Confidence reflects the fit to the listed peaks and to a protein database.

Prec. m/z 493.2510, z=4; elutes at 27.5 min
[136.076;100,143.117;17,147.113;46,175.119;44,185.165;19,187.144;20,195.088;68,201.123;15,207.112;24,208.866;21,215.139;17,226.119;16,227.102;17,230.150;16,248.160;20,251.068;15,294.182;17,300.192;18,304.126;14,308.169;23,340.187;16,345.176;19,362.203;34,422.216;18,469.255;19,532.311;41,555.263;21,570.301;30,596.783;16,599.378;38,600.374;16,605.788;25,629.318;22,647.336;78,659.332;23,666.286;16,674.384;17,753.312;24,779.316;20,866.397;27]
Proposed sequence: GHINSDEIKDTIDGLNTK, probability 99%
Calculated mass: 1968.9752 Da
Error: -0.2 ppm
Matched intensity: 49%
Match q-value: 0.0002
Stretches of unproven order: G1-H2, S5-E7, K9-D10, G14-L15
Fragment assignments: 147.113 is y1, 187.144 is TI-CO internal, 195.088 is b2, 215.139 is TI internal, 230.150 is y2-H2O, 248.160 is y2, 304.126 is b6-NH3++, 308.169 is b3, 345.176 is y3-NH3, 362.203 is y3, 422.216 is b4, 532.311 is y5, 555.263 is b10++, 596.783 is b11-H2O++, 605.788 is b11++, 647.336 is y6, 753.312 is b7, 866.397 is b8

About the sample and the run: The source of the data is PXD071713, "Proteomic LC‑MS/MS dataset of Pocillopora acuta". The origin of the sample is Pocillopora acuta. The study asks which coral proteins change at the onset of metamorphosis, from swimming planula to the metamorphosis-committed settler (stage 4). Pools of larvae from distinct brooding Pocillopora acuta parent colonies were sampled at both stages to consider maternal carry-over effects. The sample: material: whole larvae (pool of 10); time: stage 4 settler. Digestion protease: trypsin. Setup: Q Exactive HF, HCD.